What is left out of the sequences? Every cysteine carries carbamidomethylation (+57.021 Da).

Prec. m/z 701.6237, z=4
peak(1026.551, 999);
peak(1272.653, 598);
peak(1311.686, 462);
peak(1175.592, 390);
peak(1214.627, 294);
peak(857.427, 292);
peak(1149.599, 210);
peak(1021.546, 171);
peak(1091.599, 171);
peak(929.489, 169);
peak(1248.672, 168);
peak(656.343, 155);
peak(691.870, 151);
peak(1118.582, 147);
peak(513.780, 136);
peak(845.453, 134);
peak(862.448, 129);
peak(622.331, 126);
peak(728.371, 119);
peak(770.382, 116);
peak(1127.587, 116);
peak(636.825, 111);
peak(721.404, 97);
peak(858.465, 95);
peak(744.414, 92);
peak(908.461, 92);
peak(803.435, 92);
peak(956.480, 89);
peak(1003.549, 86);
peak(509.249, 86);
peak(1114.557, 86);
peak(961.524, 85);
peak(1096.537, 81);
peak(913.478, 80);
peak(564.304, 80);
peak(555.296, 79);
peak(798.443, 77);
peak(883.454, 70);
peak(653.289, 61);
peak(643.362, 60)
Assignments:
643.36	y(5)
744.41	y(6)
858.47	y(7)
929.49	y(8)
1026.55	y(9)
513.78	y(9)++
1127.59	y(10)
564.30	y(10)++
1214.63	y(11)
1311.69	y(12)
656.34	y(12)++
908.46	b(8)
1021.55	b(9)
1149.60	b(10)
1248.67	b(11)
555.30	y(10)-H2O++
883.45	y(16)-NH3++
1003.55	b(9)-H2O
Leading candidate: SSIIQQHNLQVIMPSTPANTFHALR
Probability correct: 99%
Modified residues: none
Elemental formula: C123H199N37O36S
Backbone bonds with an ion: 12 of 24
Observed mass: 2802.466 Da
Residues whose order the peaks leave open: S1-N8, I12-M13, F21-R25

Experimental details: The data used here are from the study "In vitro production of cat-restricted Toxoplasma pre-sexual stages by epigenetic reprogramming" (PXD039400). The study covers Homo sapiens and Toxoplasma gondii RH. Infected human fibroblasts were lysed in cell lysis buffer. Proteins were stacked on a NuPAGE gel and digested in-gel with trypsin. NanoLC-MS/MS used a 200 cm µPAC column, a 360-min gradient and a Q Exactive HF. Experimental condition: strain: RH AP2XII-1 mAID / AP2XI-2 mAID; material: infected human foreskin fibroblast cells; genotype: AP2XII-1 and AP2XI-2 conditional double knockdown (auxin-inducible degron); treatment: indole-3-acetic acid (AP2 depletion); time: 48 h; medium: DMEM with 10% fetal bovine serum. The proteins were cleaved with trypsin. These spectra were measured on Q Exactive HF.